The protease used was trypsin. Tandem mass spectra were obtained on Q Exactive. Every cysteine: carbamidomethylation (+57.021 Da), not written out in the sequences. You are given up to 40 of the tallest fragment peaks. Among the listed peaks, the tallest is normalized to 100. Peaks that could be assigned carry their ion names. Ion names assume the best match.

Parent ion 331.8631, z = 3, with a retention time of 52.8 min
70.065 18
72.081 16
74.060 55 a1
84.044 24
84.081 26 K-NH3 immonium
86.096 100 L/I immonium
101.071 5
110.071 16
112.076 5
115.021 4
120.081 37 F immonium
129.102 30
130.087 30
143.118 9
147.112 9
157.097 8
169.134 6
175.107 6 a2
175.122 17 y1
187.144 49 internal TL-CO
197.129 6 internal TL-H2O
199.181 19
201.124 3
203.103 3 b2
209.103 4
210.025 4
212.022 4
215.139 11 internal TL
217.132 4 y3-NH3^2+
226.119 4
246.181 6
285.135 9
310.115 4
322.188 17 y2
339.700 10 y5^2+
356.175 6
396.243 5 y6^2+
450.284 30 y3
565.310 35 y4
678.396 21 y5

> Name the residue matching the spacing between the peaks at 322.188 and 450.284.
Difference 128.096, in line with lysine (K) (residue mass 128.095).

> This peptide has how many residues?
8 residues.

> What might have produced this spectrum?
TTLLDKFR (near certain)

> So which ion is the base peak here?
m/z 86.096 is identified as L/I immonium, representing the immonium ion of leucine or isoleucine.